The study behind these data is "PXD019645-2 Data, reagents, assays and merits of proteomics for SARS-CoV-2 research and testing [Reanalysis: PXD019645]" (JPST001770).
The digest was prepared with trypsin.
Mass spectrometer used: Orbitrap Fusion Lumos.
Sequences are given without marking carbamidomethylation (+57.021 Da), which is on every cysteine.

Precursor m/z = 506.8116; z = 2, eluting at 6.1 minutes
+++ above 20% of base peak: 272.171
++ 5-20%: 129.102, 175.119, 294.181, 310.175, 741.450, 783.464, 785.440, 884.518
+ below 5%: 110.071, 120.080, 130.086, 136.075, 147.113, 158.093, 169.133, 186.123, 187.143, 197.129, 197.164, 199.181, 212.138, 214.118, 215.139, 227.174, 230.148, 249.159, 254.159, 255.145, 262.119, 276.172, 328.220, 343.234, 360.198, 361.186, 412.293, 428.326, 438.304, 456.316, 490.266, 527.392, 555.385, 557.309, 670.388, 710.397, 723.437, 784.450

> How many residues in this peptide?
Number of residues: 9.

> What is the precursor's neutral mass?
1011.609 Da, which is the difference m/z − 1.00728 multiplied by 2.

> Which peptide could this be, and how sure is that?
KTLGDLIPR
Match confidence: 99%
Alternative assignments: none in contention

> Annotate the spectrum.
175.119 -> y1 | 272.171 -> y2 | 670.388 -> y6 | 783.464 -> y7 | 884.518 -> y8 | 230.148 -> b2 | 343.234 -> b3 | 741.450 -> b7 | 158.093 -> y1-NH3 | 254.159 -> y2-H2O | 255.145 -> y2-NH3 | 212.138 -> b2-H2O | 723.437 -> b7-H2O | 187.143 -> internal TL-CO | 197.129 -> internal TL-H2O | 199.181 -> internal LI-CO | 215.139 -> internal TL | 227.174 -> internal LI

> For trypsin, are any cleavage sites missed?
The chain stayed uncut after K1, which makes 1.